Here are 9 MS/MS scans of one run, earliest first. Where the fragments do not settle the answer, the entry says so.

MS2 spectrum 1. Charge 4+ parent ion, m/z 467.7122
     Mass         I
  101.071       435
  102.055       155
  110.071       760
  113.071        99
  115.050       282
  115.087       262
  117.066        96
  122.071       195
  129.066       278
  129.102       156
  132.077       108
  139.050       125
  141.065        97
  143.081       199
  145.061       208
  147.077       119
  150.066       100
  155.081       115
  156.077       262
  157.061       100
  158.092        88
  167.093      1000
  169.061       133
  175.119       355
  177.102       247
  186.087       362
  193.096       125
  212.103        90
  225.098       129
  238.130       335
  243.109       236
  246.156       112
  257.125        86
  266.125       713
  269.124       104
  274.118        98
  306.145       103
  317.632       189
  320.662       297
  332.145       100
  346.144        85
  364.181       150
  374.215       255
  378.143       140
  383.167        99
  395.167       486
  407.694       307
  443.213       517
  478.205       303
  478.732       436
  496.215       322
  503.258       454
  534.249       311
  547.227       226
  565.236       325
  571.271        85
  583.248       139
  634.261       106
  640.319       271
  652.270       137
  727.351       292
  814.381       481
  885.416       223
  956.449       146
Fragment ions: 101.07 imm Q, 102.06 imm E, 110.07 imm H, 115.05 internal GG, 115.09 internal AA-CO, 117.07 internal SG-CO, 143.08 internal AA, 145.06 internal SG, 158.09 y1-NH3+, 167.09 a1+, 175.12 y1+, 186.09 internal GQ, 225.10 internal SH, 238.13 a2+, 243.11 internal GGQ, 246.16 y2+, 257.13 internal GQA, 266.13 b2+, 320.66 y5++, 364.18 y6++, 374.22 y3+, 383.17 internal ASSH, 395.17 b3+, 407.69 y7++, 443.21 y8++, 478.21 b4-H2O+, 478.73 y9++, 496.22 b4+, 503.26 y4+, 534.25 y10-NH3++, 571.27 y11++, 583.25 b5+, 640.32 y5+, 652.27 b6-H2O+, 727.35 y6+, 814.38 y7+, 885.42 y8+, 956.45 y9+
Candidate: (+57.02)-HAETSSGGQAASSHEQAR [0.50]; or H(+57.02)AETSSGGQAASSHEQAR [0.20]
Localization is not certain.

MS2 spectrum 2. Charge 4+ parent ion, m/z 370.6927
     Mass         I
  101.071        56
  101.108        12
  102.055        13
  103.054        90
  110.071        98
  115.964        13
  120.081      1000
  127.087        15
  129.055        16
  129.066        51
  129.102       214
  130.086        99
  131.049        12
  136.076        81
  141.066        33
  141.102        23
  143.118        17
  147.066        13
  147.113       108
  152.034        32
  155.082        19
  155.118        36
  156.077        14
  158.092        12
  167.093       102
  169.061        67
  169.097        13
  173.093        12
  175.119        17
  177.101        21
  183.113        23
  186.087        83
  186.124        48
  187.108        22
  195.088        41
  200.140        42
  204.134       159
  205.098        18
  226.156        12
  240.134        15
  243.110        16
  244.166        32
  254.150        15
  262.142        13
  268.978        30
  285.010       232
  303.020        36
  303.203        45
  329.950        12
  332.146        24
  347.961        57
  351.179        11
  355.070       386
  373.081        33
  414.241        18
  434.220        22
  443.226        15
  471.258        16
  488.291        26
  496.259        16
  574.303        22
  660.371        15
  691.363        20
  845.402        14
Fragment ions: 101.07 imm Q, 101.11 imm K, 110.07 imm H, 120.08 imm F, 129.07 internal AG, 129.10 y1-H2O+, 130.09 y1-NH3+, 147.11 y1+, 155.08 internal TA-H2O, 158.09 internal GQ-CO, 173.09 internal TA, 177.10 a2+, 186.09 internal GQ, 186.12 y2-H2O+, 187.11 y2-NH3+, 204.13 y2+, 205.10 b2+, 243.11 internal GQG, 303.20 y3+, 332.15 internal HH(+57.02), 471.26 y5-NH3+, 496.26 y9++, 574.30 y11++, 660.37 y7+
Candidate: FGQGVHH(+57.02)TAGQVGK [0.35]; or FGQGVH(+57.02)HTAGQVGK [0.35]
Localization is not certain.

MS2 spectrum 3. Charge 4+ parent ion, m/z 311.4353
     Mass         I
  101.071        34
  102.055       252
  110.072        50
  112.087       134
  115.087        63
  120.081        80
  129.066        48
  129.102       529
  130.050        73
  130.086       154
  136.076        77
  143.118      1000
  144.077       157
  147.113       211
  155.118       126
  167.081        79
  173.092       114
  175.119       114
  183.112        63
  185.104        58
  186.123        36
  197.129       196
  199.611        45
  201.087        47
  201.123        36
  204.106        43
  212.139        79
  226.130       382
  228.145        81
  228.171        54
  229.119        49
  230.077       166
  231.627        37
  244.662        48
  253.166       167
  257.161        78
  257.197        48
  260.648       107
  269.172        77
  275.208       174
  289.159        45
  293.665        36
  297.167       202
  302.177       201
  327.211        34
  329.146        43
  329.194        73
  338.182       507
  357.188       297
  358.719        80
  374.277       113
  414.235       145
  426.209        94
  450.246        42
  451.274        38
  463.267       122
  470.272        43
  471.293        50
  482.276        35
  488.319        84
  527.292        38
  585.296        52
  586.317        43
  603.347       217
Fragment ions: 102.06 imm E, 112.09 imm R-NH3, 129.10 y1-H2O+, 130.09 y1-NH3+, 143.12 a1+, 147.11 y1+, 244.66 y4++, 257.20 y2-H2O+, 275.21 y2+, 293.67 y5-NH3++, 302.18 y5++, 327.21 b2+, 329.15 internal DNV, 357.19 internal RAE, 358.72 y6++, 374.28 y3+, 414.24 y7-H2O++, 450.25 y8-NH3++, 470.27 internal RAEI, 471.29 y4-NH3+, 488.32 y4+, 527.29 b4+, 586.32 y5-NH3+, 603.35 y5+
Candidate: (+57.02)-LRAEIDNVKK [0.60]; or LRAE(+57.02)IDNVKK [0.10]
Localization is not certain.

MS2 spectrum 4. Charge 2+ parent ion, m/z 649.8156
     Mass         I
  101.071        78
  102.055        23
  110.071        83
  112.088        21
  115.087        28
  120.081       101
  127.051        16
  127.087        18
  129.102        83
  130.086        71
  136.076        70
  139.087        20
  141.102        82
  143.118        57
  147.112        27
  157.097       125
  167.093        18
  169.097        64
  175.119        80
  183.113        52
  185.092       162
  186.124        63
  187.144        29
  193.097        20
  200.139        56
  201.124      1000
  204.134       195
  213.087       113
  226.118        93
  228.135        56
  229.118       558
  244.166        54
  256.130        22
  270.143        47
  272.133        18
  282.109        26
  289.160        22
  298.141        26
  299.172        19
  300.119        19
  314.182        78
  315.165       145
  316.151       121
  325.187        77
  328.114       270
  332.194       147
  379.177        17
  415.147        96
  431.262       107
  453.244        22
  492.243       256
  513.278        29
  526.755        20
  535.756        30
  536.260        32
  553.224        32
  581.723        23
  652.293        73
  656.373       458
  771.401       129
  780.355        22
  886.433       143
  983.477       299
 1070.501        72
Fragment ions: none made
Candidate: not identified

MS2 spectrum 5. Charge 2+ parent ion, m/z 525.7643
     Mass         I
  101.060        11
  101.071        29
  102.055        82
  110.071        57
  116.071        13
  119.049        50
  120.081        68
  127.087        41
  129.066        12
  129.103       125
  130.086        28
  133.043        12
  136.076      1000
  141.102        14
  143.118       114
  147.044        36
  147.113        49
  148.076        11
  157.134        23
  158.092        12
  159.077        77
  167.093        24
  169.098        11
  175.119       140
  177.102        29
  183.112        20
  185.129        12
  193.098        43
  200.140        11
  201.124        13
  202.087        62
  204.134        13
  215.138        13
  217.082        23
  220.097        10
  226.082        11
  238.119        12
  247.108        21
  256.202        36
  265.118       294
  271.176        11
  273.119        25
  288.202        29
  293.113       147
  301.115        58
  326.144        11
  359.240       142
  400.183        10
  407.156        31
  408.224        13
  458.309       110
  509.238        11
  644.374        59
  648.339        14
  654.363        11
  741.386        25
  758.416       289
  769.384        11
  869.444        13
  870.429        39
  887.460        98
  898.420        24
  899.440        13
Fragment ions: 102.06 imm E, 136.08 imm Y, 157.13 internal AL-CO, 158.09 y1-NH3+, 175.12 y1+, 185.13 internal AL, 265.12 a2+, 271.18 y2-NH3+, 273.12 internal NE(+57.02)-CO, 288.20 y2+, 293.11 b2+, 301.12 internal NE(+57.02), 359.24 y3+, 400.18 internal NE(+57.02)V, 407.16 b3+, 458.31 y4+, 644.37 y5+, 741.39 y6-NH3+, 758.42 y6+, 869.44 y7-H2O+, 870.43 y7-NH3+, 887.46 y7+
Candidate: YENE(+57.02)VALR [0.90]
Precursor error: -0.1 ppm | Cleavages seen: 7 of 7 | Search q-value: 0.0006

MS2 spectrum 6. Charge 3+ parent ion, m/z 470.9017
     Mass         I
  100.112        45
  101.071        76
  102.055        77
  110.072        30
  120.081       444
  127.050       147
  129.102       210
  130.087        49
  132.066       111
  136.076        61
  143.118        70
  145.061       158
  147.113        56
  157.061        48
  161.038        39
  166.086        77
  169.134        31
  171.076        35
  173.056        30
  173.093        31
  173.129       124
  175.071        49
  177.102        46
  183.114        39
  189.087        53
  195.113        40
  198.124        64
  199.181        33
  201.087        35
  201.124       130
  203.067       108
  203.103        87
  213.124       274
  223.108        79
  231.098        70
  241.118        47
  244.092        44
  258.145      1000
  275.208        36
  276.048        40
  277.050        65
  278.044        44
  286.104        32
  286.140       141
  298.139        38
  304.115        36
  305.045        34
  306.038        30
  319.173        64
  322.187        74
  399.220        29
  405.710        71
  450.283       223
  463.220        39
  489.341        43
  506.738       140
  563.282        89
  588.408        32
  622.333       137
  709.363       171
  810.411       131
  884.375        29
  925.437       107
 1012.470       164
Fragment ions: 120.08 imm F, 129.10 y1-H2O+, 130.09 y1-NH3+, 145.06 a1+, 147.11 y1+, 171.08 internal TS-H2O, 173.06 b1+, 173.13 internal IS-CO, 175.07 internal SD-CO, 183.11 internal IS-H2O, 189.09 internal TS, 201.12 internal IS, 203.07 internal SD, 258.15 a2+, 286.10 internal SDT-H2O, 286.14 b2+, 304.12 internal SDT, 399.22 b3+, 405.71 y7++, 450.28 y3+, 463.22 y8++, 506.74 y9++, 563.28 y10++, 622.33 y5+, 709.36 y6+, 810.41 y7+, 925.44 y8+, 1012.47 y9+
Candidate: (+57.02)-DIISDTSGDFRK [0.85]; or D(+57.02)IISDTSGDFRK [0.05]
Localization is not certain.
Precursor error: +3.3 ppm | Cleavages seen: 9 of 11 | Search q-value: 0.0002

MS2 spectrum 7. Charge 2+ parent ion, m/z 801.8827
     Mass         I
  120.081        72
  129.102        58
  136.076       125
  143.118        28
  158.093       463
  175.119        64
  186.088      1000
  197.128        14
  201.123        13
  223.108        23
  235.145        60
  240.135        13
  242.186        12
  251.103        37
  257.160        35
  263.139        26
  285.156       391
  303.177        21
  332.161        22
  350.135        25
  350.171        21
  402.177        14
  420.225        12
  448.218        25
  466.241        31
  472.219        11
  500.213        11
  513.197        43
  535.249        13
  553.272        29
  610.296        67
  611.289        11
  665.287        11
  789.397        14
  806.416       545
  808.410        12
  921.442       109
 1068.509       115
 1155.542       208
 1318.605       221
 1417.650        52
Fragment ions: 120.08 imm F, 136.08 imm Y, 158.09 a2+, 175.12 y1+, 186.09 b2+, 197.13 internal PV, 223.11 internal YS-CO, 235.15 internal VY-CO, 251.10 internal YS, 257.16 a3+, 263.14 internal VY, 285.16 b3+, 303.18 y2+, 332.16 internal VYS-H2O, 350.14 internal SFD, 350.17 internal VYS, 420.23 a4+, 448.22 b4+, 466.24 y3+, 513.20 internal YSFD, 535.25 b5+, 553.27 y4+, 610.30 y5+, 806.42 y7+, 921.44 y8+, 1068.51 y9+, 1155.54 y10+, 1318.61 y11+
Candidate: (+57.02)-GAVYSFDPVGSYQR [0.75]

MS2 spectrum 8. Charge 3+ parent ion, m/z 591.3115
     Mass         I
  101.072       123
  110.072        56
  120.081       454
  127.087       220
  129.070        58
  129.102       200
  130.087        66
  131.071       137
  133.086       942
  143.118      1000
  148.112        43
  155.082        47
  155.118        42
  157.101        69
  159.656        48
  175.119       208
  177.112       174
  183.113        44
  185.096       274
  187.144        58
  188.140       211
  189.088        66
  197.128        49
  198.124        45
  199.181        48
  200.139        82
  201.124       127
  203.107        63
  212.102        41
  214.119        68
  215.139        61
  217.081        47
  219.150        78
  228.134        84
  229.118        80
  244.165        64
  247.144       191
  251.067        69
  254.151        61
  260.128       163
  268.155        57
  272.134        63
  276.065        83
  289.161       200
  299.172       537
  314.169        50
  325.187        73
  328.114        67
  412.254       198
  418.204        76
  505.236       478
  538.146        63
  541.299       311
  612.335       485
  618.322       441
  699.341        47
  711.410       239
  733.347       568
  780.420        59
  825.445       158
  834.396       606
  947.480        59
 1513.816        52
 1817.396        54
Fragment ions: 101.07 imm Q, 143.12 a1+, 175.12 y1+, 183.11 internal LS-H2O, 187.14 internal IT-CO, 189.09 internal TD-CO, 197.13 internal IT-H2O, 200.14 internal NI-CO, 201.12 internal LS, 214.12 internal VN, 215.14 internal IT, 217.08 internal TD, 228.13 internal NI, 229.12 internal DL, 272.13 y2-NH3+, 289.16 y2+, 299.17 b2+, 314.17 internal LEA, 412.25 b3+, 418.20 y3+, 505.24 y4+, 541.30 b4+, 612.34 b5+, 618.32 y5+, 711.41 b6+, 733.35 y6+, 825.45 b7+, 834.40 y7+, 947.48 y8+
Candidate: (+57.02)-LQLEAVNITDLSENR [0.75]

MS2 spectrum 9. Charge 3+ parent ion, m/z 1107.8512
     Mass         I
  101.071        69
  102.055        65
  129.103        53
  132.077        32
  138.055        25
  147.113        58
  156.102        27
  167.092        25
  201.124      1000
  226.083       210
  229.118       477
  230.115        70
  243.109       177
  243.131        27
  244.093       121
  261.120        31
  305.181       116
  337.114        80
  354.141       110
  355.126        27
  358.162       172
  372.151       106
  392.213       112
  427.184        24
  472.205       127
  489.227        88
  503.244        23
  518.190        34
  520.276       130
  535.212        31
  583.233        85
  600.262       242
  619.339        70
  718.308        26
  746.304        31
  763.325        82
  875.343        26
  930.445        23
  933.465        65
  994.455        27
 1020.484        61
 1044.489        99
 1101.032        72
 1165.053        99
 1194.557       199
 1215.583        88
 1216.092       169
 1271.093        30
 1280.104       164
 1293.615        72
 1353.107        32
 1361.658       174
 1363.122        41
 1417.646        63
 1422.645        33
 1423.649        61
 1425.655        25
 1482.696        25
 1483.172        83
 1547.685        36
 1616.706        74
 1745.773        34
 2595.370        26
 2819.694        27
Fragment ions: 101.07 imm Q, 102.06 imm E, 129.10 y1-H2O+, 147.11 y1+, 201.12 a2+, 226.08 internal EN-H2O, 229.12 b2+, 230.12 internal TQ, 243.11 internal NQ, 244.09 internal EN, 305.18 y3+, 354.14 internal ENQ-H2O, 358.16 b3+, 372.15 internal ENQ, 392.21 y4+, 472.21 b4+, 503.24 y5-NH3+, 520.28 y5+, 535.21 internal ENQY, 583.23 b5-NH3+, 600.26 b5+, 619.34 y6+, 746.30 b6-NH3+, 763.33 b6+, 875.34 b7-NH3+, 933.47 y9+, 1020.48 y10+, 1044.49 y19++, 1101.03 y20++, 1165.05 y21++, 1194.56 y12+, 1215.58 y22++, 1216.09 y22++ isotope, 1271.09 y23-H2O++, 1280.10 y23++, 1293.62 y13+, 1353.11 y24-NH3++, 1361.66 y24++, 1422.65 y14+, 1425.66 y25++, 1482.70 y26++, 1745.77 y16+
Candidate: DIENQYETQITQIEH(+57.02)EVSSSGQEVQSSAK [0.60]; or DIENQYETQITQIE(+57.02)HEVSSSGQEVQSSAK [0.10]
Localization is not certain.

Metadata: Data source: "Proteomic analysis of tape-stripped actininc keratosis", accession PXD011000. The sample originates from Homo sapiens. Tape-stripped stratum corneum; RapiGest extraction with sonication and heating, TCEP reduction, iodoacetamide alkylation, trypsin digestion, Oasis HLB desalting; label-free LC-MS/MS on Q Exactive. Sample conditions: material: skin stratum corneum (tape strip); clinical group: normal skin. Proteolysis was carried out with trypsin. Tandem mass spectra were obtained on Q Exactive by means of HCD fragmentation.